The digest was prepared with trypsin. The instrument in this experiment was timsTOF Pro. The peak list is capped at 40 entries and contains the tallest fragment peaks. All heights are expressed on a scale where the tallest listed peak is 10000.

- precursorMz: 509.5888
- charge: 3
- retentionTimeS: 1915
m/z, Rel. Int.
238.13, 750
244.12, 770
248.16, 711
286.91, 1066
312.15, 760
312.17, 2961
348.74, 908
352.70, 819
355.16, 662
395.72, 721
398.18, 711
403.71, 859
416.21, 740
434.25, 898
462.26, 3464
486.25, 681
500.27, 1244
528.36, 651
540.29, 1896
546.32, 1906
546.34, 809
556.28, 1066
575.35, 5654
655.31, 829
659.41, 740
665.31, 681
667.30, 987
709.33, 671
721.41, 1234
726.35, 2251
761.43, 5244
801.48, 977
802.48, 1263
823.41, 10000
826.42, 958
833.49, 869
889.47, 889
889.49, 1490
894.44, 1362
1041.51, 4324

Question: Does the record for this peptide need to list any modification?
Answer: Negative.

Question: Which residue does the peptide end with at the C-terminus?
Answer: Arginine (R)

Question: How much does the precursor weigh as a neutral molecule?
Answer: The value is 1525.745 Da, the product of (m/z − 1.00728) and 3.

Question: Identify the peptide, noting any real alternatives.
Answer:
* LTDGVFAPADLDHR, high

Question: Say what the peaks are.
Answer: b3-H2O at 312.15 | y2 at 312.17 | int(APAD) at 355.16 | b5 at 486.25 | y4 at 540.29 | y5 at 655.31 | y6-NH3 at 709.33 | y6 at 726.35 | y7 at 823.41 | y8 at 894.44 | y9 at 1041.51

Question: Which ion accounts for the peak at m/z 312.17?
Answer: The ion at m/z 312.17 is y2, corresponding to the last 2 residues (HR), charge 1+.

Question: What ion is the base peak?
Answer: The ion observed at m/z 823.41 is y7. It represents the last 7 residues (PADLDHR), charge 1+.

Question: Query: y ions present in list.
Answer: y2, y4, y5, y6, y7, y8 and y9.